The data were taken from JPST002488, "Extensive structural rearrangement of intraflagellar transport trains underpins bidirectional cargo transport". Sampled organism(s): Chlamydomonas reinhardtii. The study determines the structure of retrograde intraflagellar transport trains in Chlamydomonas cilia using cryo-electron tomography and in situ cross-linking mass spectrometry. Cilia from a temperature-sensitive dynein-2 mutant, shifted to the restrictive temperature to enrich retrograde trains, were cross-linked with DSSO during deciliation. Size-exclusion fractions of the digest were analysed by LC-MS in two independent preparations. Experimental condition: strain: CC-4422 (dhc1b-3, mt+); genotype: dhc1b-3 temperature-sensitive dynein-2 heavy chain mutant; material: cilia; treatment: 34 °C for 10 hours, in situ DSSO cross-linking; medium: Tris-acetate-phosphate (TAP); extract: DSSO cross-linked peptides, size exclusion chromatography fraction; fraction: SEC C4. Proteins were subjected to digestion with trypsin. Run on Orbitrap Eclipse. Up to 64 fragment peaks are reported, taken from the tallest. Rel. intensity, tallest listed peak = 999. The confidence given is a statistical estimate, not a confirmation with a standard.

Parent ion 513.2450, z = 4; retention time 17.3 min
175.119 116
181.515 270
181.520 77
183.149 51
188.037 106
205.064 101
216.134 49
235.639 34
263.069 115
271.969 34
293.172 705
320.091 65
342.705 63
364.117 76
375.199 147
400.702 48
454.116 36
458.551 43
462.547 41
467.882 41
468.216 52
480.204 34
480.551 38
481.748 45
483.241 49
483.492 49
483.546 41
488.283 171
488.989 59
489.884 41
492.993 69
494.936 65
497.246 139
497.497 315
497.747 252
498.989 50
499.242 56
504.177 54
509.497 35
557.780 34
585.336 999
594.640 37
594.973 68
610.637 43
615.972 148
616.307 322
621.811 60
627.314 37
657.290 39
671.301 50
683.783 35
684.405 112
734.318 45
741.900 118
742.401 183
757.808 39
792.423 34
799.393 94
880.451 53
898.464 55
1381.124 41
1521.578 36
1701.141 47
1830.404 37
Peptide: GM[Oxidation]DM[Oxidation]TPGGKDESKVPLAER
ID confidence: very high, 99%
Chemical formula: C83H140N24O32S2 | Precursor mass error: +0.1 ppm | Share of listed intensity explained: 69% | Bond coverage: 10 of 18 | Neutral mass: 2048.951 Da | Stretches of unproven order: P6-K13, A17-E18
Assigned peaks: y5 at 585.336 | y5^2 at 293.172 | y17^3 M+1 at 616.307 | precursor-CH4SO^4 M+1 at 497.497 | precursor-CH4SO^4 M+2 at 497.747 | y14^2 M+1 at 742.401 | y4 at 488.283 | y17^3 at 615.972 | y3 at 375.199 | precursor-CH4SO^4 at 497.246 | y14^2 at 741.900 | y1 at 175.119 | internal-M[Oxidation]D at 263.069 | y6 at 684.405 | b2 at 205.064 | internal-DM[Oxidation]T at 364.117 | y14^3 at 494.936 | b3 at 320.091 | y6^2 at 342.705 | y18^4 M+1 at 499.242 | b5-CH4SO at 504.177 | y18^4 at 498.989 | internal-SK at 216.134 | b13^2 at 683.783 | y4-H2O^2 at 235.639 | y15^2 at 792.423